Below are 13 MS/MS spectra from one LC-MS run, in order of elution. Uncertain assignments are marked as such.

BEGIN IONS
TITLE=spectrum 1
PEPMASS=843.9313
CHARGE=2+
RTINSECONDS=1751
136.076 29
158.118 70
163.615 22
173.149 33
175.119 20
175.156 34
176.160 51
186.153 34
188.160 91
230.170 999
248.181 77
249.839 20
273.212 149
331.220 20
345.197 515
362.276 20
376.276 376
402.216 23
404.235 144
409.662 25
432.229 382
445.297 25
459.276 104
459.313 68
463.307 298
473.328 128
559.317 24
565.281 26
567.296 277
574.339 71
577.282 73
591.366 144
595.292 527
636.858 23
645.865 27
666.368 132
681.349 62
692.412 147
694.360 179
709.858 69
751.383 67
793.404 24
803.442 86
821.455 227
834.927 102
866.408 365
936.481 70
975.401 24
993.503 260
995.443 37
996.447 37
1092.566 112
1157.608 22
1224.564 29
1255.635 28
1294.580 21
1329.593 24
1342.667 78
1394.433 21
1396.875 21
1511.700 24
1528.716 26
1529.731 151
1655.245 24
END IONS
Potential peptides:
1. [+229.1629]-DSYVGDETQSK[+229.1629]: 0.75
Neutral mass: 1685.848 Da
Explained peaks: 136.08: imm. Y; 230.17: intact tag; 345.20: b1; 376.28: y1; 404.24: a2; 432.23: b2; 445.30: y2-H2O; 463.31: y2; 567.30: a3; 574.34: y3-NH3; 577.28: b3-H2O; 591.37: y3; 595.29: b3; 666.37: a4; 692.41: y4; 694.36: b4; 751.38: b5; 803.44: y5-H2O; 821.46: y5; 834.93: parent-H2O(2+); 866.41: b6; 936.48: y6; 993.50: y7; 995.44: b7; 996.45: b7+i; 1092.57: y8; 1224.56: b9; 1255.64: y9; 1342.67: y10

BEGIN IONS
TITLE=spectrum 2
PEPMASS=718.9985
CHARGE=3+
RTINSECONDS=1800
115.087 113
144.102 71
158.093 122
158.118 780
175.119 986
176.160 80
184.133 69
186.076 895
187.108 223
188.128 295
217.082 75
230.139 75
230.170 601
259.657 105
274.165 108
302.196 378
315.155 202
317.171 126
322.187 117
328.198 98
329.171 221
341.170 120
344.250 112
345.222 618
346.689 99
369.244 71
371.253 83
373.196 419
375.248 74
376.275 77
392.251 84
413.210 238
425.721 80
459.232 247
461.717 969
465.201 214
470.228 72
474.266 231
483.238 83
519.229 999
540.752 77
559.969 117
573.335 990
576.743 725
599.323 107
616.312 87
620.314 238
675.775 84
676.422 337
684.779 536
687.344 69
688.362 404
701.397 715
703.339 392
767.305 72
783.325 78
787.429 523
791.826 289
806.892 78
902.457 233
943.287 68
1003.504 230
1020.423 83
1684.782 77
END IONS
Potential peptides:
1. [+229.1629]-RC[+57.0215]SSSDDDTDVDVEGLR: 0.99
Error: +1.8 ppm; Neutral mass: 2153.974 Da; Specificity: one end was not made by the enzyme
Explained peaks: 158.09: y1-NH3; 175.12: y1; 217.08: int(DT); 230.17: intact tag; 317.17: b3(2+); 328.20: y3-NH3; 345.22: y3; 461.72: b6(2+); 474.27: y4; 519.23: b7(2+); 573.34: y5; 576.74: b8(2+); 616.31: b3-NH3; 675.78: b10-H2O(2+); 684.78: b10(2+); 688.36: y6; 703.34: b4-NH3; 787.43: y7; 791.83: b12(2+); 902.46: y8; 1003.50: y9; 1020.42: b7-NH3

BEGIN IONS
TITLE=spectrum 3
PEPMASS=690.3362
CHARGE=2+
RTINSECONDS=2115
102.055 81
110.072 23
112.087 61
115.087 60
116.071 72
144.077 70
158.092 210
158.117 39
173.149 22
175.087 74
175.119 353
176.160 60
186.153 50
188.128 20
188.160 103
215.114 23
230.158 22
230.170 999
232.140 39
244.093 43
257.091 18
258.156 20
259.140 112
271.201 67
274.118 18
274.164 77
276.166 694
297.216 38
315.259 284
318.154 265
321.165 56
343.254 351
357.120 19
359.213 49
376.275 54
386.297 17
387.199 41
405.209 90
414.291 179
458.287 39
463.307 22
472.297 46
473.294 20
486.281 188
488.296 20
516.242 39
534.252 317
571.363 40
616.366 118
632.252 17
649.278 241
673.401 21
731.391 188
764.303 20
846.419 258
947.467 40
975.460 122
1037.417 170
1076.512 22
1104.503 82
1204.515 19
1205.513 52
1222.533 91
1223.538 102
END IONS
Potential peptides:
1. [+229.1629]-IAW[+15.9949]DDEETR: 0.90
Error: +0.8 ppm; Neutral mass: 1378.658 Da
Explained peaks: 102.06: imm. E; 112.09: imm. R-NH3; 158.09: y1-NH3; 175.12: y1; 230.17: intact tag; 258.16: y2-H2O; 259.14: y2-NH3; 274.12: int(AW[+15.9949]); 276.17: y2; 315.26: a1; 343.25: b1; 386.30: a2; 387.20: y3-H2O; 405.21: y3; 414.29: b2; 516.24: y4-H2O; 534.25: y4; 616.37: b3; 632.25: y5-NH3; 649.28: y5; 731.39: b4; 764.30: y6; 846.42: b5; 947.47: a6; 975.46: b6; 1037.42: y8; 1076.51: a7; 1104.50: b7

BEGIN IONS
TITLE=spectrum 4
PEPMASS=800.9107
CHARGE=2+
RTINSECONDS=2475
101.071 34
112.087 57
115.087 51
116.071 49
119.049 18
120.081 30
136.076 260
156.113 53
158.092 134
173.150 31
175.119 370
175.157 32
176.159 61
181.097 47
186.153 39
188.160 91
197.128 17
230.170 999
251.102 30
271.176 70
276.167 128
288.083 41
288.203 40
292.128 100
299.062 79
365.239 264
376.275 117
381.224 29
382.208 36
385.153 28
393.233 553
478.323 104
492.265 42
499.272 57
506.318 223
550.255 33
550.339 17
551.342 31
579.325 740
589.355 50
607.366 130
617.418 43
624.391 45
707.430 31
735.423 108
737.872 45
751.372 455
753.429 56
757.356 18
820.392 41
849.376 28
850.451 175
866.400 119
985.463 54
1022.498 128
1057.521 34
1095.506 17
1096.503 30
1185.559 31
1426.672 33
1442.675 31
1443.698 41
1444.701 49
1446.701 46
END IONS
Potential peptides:
1. [+229.1629]-YITQN[+0.9840]GDYQLR: 0.99
Error: -1.7 ppm; Neutral mass: 1599.807 Da
Explained peaks: 101.07: imm. Q; 112.09: imm. R-NH3; 136.08: imm. Y; 158.09: y1-NH3; 175.12: y1; 230.17: intact tag; 271.18: y2-NH3; 288.08: int(N[+0.9840]GD); 288.20: y2; 292.13: int(YQ); 365.24: a1; 393.23: b1; 478.32: a2; 506.32: b2; 579.33: y4; 589.36: b3-H2O; 607.37: b3; 707.43: a4; 735.42: b4; 751.37: y6; 849.38: y7-NH3; 850.45: b5; 866.40: y7; 1022.50: b7; 1095.51: y9; 1185.56: b8

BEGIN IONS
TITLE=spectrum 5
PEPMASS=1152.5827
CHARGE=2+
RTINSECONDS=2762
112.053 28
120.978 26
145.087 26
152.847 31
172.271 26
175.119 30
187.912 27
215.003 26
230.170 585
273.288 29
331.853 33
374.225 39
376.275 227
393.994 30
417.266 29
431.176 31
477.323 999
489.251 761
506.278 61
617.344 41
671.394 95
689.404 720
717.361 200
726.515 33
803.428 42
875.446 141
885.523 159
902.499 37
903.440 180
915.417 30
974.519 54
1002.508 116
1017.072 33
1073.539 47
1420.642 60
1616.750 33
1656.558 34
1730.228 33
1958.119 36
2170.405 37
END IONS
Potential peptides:
1. [+229.1629]-GSDK[+100.0160]WVAC[+57.0215]GEPVPDTK[+229.1629]: 0.90
Error: -0.0 ppm; Neutral mass: 2303.151 Da
Explained peaks: 230.17: intact tag; 374.23: b2; 376.28: y1; 431.18: int(SDK[+100.0160]); 477.32: y2; 489.25: b3; 671.39: y4-H2O; 689.40: y4; 717.36: b4; 875.45: a5; 885.52: y6; 903.44: b5; 974.52: a6; 1002.51: b6; 1073.54: b7

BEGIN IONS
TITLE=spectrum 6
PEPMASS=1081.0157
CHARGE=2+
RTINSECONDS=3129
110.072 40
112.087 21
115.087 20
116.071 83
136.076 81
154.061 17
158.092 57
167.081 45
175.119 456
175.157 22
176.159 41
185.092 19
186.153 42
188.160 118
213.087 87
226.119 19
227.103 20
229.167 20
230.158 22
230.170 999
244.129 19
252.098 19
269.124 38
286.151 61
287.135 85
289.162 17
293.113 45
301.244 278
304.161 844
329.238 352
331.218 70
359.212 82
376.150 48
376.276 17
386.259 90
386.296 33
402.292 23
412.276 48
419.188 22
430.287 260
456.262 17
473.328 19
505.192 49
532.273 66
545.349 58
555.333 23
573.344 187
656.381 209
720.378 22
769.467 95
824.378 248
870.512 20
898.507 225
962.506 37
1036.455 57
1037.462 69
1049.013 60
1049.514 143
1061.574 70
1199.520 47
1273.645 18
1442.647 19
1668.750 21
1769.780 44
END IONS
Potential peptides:
1. [+229.1629]-VTE[+14.0157]M[+15.9949]LEYPDYELDER: 0.90
Error: +1.5 ppm; Neutral mass: 2160.017 Da
Explained peaks: 112.09: imm. R-NH3; 136.08: imm. Y; 158.09: y1-NH3; 175.12: y1; 185.09: int(PD-CO); 213.09: int(PD); 230.17: intact tag; 286.15: y2-H2O; 287.14: y2-NH3; 293.11: int(EY); 301.24: a1; 304.16: y2; 329.24: b1; 376.15: int(YPD); 402.29: a2; 412.28: b2-H2O; 419.19: y3; 430.29: b2; 505.19: int(EYPD); 532.27: y4; 545.35: a3; 555.33: b3-H2O; 573.34: b3; 656.38: b4-CH4SO; 720.38: b4; 769.47: b5-CH4SO; 824.38: y6; 898.51: b6-CH4SO; 962.51: b6; 1036.46: y8; 1037.46: y8+i; 1049.01: parent-CH4SO(2+); 1049.51: parent-CH4SO(2+)+i; 1061.57: b7-CH4SO; 1199.52: y9; 1273.65: b9-CH4SO

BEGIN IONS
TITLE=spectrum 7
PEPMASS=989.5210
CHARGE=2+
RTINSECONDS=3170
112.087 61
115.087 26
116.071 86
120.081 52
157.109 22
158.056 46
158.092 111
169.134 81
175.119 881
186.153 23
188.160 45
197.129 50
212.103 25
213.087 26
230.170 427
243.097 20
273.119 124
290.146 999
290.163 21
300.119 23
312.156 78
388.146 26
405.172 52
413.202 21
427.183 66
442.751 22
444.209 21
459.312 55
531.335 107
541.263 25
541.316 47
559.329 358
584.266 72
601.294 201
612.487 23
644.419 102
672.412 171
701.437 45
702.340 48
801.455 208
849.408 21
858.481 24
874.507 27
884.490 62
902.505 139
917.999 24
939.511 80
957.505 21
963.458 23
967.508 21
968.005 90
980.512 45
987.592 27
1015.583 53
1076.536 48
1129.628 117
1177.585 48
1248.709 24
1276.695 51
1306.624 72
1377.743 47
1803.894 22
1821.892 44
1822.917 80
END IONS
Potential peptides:
1. [+229.1629]-TK[+100.0160]IETLNFTPVDDR: 0.90
Error: +0.8 ppm; Neutral mass: 1977.027 Da
Explained peaks: 112.09: imm. R-NH3; 120.08: imm. F; 157.11: y1-H2O; 158.09: y1-NH3; 169.13: int(PV-CO); 175.12: y1; 197.13: int(PV); 230.17: intact tag; 273.12: y2-NH3; 290.15: y2; 312.16: int(PVD); 388.15: y3-NH3; 405.17: y3; 413.20: int(TPVD); 427.18: int(PVDD); 531.34: a2; 541.32: b2-H2O; 559.33: b2; 584.27: y5-NH3; 601.29: y5; 644.42: a3; 672.41: b3; 702.34: y6; 801.46: b4; 849.41: y7; 874.51: a5; 884.49: b5-H2O; 902.51: b5; 963.46: y8; 980.51: parent-H2O(2+); 987.59: a6; 1015.58: b6; 1076.54: y9; 1129.63: b7; 1177.59: y10; 1248.71: a8; 1276.70: b8; 1306.62: y11; 1377.74: b9

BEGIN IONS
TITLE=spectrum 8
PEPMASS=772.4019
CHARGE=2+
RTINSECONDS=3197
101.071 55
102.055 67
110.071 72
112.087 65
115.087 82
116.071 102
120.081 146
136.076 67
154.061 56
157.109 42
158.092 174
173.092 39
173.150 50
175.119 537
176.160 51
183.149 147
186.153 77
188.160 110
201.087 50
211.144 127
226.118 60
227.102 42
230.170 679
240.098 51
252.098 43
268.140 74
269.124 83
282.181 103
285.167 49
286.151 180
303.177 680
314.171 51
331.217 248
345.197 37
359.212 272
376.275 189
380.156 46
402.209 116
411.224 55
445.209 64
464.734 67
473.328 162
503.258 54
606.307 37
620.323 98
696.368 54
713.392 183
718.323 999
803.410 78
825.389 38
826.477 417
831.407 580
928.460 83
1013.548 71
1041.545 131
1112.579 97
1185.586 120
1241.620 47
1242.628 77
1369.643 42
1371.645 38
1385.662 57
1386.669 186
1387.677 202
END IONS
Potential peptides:
1. [+229.1629]-EFD[-18.0106]DLPLAEQR: 0.45
2. [+229.1629]-EFDD[-18.0106]LPLAEQR: 0.45
These differ only in where the modification sits.
Neutral mass: 1542.789 Da
Explained peaks for the leading candidate: 101.07: imm. Q; 102.06: imm. E; 112.09: imm. R-NH3; 120.08: imm. F; 157.11: y1-H2O; 158.09: y1-NH3; 173.09: int(AE-CO); 175.12: y1; 183.15: int(LP-CO); 201.09: int(AE); 211.14: int(LP); 230.17: intact tag; 282.18: int(PLA); 285.17: y2-H2O; 286.15: y2-NH3; 303.18: y2; 314.17: int(LAE); 331.22: a1; 359.21: b1; 411.22: int(PLAE); 503.26: y4; 696.37: y6-NH3; 713.39: y6; 718.32: b4; 803.41: a5; 826.48: y7; 831.41: b5; 928.46: b6; 1013.55: a7; 1041.55: b7; 1112.58: b8; 1185.59: y10; 1241.62: b9

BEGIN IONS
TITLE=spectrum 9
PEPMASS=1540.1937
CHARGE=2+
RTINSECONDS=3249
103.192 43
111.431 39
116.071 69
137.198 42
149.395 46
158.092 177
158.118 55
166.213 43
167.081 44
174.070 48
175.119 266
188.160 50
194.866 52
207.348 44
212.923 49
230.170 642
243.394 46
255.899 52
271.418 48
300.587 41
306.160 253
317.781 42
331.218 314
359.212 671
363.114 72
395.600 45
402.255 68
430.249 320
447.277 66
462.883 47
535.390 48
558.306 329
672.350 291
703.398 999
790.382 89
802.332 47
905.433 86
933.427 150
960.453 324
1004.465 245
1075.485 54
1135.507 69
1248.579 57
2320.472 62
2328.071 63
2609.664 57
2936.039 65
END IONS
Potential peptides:
1. [+229.1629]-EAQNTC[+57.0215]AMLTTFNEVDM[+15.9949]SNIQEMR at M+1: 0.85
Neutral mass: 3078.373 Da (M+1 peak)
Explained peaks: 158.09: y1-NH3; 175.12: y1; 230.17: intact tag; 306.16: y2; 331.22: a1; 359.21: b1; 363.11: int(C[+57.0215]AM); 402.26: a2; 430.25: b2; 558.31: b3; 672.35: b4; 790.38: y6; 905.43: a6; 933.43: b6; 960.45: y8-CH4SO; 1004.47: b7; 1075.49: y9-CH4SO; 1135.51: b8; 1248.58: b9

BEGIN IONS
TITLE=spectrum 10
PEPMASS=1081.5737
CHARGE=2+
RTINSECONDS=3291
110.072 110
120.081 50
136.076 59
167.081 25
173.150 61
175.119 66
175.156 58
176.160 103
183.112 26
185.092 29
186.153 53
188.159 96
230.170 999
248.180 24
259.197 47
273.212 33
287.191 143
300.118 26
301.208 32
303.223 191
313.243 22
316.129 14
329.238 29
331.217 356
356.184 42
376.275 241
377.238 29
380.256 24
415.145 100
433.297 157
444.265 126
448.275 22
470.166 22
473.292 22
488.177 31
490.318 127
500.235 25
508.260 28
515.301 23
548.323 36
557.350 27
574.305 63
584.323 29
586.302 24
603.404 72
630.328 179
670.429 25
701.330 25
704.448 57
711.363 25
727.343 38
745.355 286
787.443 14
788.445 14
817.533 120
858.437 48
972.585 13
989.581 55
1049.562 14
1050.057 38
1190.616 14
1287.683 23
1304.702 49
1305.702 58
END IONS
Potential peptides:
1. [+229.1629]-TPSDDLPW[+31.9898]GDLTLNK[+229.1629]: 0.90
Error: +0.9 ppm; Neutral mass: 2161.133 Da
Explained peaks: 230.17: intact tag; 300.12: int(PSD); 303.22: a1; 331.22: b1; 376.28: y1; 415.15: int(PSDD); 473.29: y2-NH3; 488.18: int(PW[+31.9898]GD); 490.32: y2; 515.30: b3; 603.40: y3; 630.33: b4; 704.45: y4; 727.34: b5-H2O; 745.36: b5; 817.53: y5; 858.44: b6; 989.58: y7; 1190.62: y8-NH3; 1287.68: y9-NH3; 1304.70: y9; 1305.70: y9+i

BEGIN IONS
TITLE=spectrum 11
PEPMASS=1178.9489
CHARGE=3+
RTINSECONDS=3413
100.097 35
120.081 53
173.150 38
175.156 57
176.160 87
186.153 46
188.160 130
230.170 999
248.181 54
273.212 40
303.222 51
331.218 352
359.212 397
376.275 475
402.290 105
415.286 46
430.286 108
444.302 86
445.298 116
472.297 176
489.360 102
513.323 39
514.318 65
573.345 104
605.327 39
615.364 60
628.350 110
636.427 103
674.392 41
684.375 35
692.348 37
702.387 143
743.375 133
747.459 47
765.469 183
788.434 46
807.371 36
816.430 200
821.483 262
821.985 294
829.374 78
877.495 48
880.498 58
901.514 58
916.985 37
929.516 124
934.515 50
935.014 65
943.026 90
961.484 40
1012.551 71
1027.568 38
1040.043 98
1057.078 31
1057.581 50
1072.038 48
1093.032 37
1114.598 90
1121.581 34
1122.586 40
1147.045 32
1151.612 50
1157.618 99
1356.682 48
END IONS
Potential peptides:
1. [+229.1629]-EITENLM[+15.9949]ATGDLDQDGK[+229.1629]ISFDEFIK[+229.1629] at M+2: 0.98
Neutral mass: 3533.825 Da (M+2 peak)
Explained peaks: 120.08: imm. F; 230.17: intact tag; 331.22: a1; 359.21: b1; 376.28: y1; 415.29: int(GK[+229.1629]); 444.30: a2; 472.30: b2; 489.36: y2; 573.35: b3; 636.43: y3; 674.39: a4; 684.38: b4-H2O; 702.39: b4; 747.46: y4-H2O; 765.47: y4; 788.43: a5; 816.43: b5; 821.48: y10(2+); 821.99: y10(2+)+i; 880.50: y5; 901.51: a6; 929.52: b6; 934.52: y12-NH3(2+); 935.01: y12-NH3(2+)+i; 943.03: y12(2+); 1012.55: b7-CH4SO; 1027.57: y6; 1057.08: y14(2+); 1057.58: y14(2+)+i; 1114.60: y7; 1356.68: b11-CH4SO

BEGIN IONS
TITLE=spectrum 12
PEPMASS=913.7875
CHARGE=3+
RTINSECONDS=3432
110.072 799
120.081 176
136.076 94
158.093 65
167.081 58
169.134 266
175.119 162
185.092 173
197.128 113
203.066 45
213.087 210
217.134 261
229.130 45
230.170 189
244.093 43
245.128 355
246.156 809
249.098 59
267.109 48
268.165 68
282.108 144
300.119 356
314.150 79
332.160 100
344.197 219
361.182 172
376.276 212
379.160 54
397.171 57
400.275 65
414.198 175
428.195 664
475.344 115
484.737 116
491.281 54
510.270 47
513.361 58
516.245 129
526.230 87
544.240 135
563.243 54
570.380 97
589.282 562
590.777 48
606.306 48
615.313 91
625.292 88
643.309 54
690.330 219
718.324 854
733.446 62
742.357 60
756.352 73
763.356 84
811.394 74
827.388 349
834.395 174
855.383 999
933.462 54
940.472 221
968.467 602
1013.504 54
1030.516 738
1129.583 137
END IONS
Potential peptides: no reliable match
Neutral mass: 2738.341 Da

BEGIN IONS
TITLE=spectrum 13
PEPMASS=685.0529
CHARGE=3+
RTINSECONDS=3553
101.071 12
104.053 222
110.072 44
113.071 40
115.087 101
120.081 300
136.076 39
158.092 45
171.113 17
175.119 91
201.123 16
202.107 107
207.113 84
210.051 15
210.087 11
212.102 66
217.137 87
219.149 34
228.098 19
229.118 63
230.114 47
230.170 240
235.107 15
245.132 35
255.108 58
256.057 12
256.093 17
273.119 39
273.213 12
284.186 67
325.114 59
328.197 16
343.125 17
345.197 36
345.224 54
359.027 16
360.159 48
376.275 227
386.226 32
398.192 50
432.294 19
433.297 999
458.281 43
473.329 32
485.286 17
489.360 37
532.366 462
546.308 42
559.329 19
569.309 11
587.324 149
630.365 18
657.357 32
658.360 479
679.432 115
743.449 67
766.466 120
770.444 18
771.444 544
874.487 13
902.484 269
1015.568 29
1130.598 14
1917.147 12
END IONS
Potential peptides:
1. [+229.1629]-DLEALMLDRSFVGK[+229.1629] at M+1: 0.90
Neutral mass: 2052.137 Da (M+1 peak)
Explained peaks: 104.05: imm. M; 120.08: imm. F; 201.12: int(LD-CO); 207.11: int(SF-CO); 217.14: int(LM-CO); 229.12: int(LD); 230.17: intact tag; 235.11: int(SF); 245.13: int(LM); 345.20: b1; 360.16: int(MLD); 376.28: y1; 433.30: y2; 458.28: b2; 532.37: y3; 559.33: a3; 569.31: b3-H2O; 587.32: b3; 630.37: a4; 658.36: b4; 679.43: y4; 743.45: a5; 766.47: y5; 771.44: b5; 874.49: a6; 902.48: b6; 1015.57: b7; 1130.60: b8

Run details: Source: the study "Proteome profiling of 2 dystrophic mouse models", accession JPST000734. Species sampled: Mus musculus. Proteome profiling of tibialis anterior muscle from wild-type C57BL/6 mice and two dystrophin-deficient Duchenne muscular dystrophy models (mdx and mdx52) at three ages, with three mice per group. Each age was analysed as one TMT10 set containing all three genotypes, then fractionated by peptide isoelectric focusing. Sample details: strain: C57BL/6 background; material: tibialis anterior muscle; health: mixed: healthy and Duchenne muscular dystrophy models; time: 16 weeks of age; multiplexed genotypes: wild type, mdx, mdx52 (3 mice each); fraction: IEF fraction 11. Protein cleavage by trypsin. Fragmentation was carried out by HCD, with Q Exactive as the instrument.